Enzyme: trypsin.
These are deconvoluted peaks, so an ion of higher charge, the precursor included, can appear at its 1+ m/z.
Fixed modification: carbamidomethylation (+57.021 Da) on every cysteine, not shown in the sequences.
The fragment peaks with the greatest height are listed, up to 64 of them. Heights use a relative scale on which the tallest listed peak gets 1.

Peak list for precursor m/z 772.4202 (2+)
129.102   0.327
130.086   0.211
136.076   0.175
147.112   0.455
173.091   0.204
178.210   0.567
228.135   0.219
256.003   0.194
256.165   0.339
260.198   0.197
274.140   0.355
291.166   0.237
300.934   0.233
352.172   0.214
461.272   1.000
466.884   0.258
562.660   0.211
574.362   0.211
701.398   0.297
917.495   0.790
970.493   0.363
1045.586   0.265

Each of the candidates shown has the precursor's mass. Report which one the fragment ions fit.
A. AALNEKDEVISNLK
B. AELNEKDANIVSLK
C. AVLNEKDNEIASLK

AALNEKDEVISNLK, choice A. Matched b and y ions per candidate: 8 for A, 2 for B and 2 for C.

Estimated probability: 0.99
What each peak is: 147.112 = y1; 260.198 = y2; 461.272 = y4; 574.362 = y5; 917.495 = y8; 1045.586 = y9; 256.165 = b3; 970.493 = b9; 129.102 = y1-H2O; 130.086 = y1-NH3; 228.135 = internal-LN